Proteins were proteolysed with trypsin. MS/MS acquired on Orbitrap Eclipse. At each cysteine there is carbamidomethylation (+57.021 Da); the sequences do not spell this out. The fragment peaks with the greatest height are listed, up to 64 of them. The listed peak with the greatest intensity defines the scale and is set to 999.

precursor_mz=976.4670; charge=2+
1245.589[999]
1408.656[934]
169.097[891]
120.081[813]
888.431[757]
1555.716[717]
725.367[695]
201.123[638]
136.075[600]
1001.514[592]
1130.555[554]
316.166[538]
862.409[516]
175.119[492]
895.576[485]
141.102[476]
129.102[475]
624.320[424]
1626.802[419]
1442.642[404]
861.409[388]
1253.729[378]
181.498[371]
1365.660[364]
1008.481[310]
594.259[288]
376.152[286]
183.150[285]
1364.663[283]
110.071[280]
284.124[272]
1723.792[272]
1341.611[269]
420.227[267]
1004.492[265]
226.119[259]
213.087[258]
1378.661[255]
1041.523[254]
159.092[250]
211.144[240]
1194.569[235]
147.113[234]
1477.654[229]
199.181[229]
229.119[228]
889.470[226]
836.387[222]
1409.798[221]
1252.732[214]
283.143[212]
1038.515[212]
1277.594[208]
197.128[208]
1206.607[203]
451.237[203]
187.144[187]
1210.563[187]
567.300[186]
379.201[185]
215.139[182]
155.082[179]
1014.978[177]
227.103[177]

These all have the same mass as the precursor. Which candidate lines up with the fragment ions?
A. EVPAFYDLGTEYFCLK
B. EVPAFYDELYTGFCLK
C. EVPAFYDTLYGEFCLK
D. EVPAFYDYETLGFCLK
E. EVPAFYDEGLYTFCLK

Option B.

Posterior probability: 0.90
Fragment annotation: 1245.589: y10+, 1408.656: y11+, 169.097: internal PA, 120.081: immonium F, 888.431: y7+, 1555.716: y12+, 725.367: y6+, 201.123: a2+, 136.075: immonium Y, 1001.514: y8+, 1130.555: y9+, 316.166: internal PAF, 862.409: y14++, 141.102: internal PA-CO, 129.102: y1-H2O+, 624.320: y5+, 594.259: internal PAFYD, 1723.792: y14+, 420.227: y3+, 147.113: y1+, 229.119: b2+, 197.128: internal VP, 567.300: y4+, 379.201: b4-H2O+